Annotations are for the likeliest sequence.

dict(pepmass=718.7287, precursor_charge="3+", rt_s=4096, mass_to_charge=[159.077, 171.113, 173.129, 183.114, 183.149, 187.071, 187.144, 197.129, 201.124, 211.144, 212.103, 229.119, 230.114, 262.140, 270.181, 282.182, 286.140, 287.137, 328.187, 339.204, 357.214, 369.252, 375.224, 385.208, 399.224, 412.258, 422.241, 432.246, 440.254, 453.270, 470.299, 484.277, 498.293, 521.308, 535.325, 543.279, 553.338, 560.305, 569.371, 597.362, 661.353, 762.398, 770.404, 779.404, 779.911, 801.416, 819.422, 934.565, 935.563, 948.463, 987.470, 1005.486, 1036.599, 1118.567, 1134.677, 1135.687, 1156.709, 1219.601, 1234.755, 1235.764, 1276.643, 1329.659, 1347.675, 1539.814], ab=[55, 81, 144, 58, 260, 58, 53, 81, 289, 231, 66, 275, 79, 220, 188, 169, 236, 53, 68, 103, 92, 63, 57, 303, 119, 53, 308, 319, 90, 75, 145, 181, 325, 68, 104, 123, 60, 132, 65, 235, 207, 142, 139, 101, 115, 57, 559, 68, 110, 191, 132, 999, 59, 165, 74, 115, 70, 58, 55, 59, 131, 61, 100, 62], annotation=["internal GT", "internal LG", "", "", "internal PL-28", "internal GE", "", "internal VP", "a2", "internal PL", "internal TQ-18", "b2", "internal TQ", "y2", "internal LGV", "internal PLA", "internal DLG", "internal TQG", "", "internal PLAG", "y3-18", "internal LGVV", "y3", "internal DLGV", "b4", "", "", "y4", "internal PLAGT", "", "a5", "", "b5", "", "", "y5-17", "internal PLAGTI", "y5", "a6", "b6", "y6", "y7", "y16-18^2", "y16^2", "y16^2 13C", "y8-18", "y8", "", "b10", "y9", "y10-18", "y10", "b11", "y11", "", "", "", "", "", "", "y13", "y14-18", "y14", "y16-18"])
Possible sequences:
1) LDLGVVPLAGTIGEGTTQGLDK | 99%
Mods: none; Cleavages seen: 17 of 21; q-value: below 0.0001; Measured neutral mass: 2153.164 Da; Order not shown by the fragments: L1-D2, L3-G4, P7-L8, D21-K22

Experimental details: The proteins had been digested by trypsin. Note that fragmentation was by HCD.